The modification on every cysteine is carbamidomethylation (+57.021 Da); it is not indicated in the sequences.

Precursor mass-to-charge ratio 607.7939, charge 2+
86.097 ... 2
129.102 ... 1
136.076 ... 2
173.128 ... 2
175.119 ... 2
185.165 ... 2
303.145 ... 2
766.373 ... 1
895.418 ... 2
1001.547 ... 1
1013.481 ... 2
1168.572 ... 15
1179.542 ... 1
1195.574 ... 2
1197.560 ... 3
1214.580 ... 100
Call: YREFES[Formyl]ISR, probability 20% / YREFESIS[Formyl]R, probability 20%
Positional isomers that this scan does not fully resolve.
Measured neutral mass: 1213.573 Da
Identified fragments (best match): parent 1214.580; y1 175.119; y7 895.418; L/I immonium 86.097; Y immonium 136.076; b2-NH3 303.145; y6 766.373

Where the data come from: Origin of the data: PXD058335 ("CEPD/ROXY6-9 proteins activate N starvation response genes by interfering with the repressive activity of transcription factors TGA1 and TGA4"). Source organism: Arabidopsis thaliana. Conditions of this sample: strain: Col-0; material: root; treatment: biotin 150 µM, 1 h; extract: streptavidin pull-down of biotinylated proteins. Digestion was done with trypsin. The spectra were recorded on Q Exactive HF. Processing: isotope clusters collapsed and converted to charge 1; other peaks left as measured.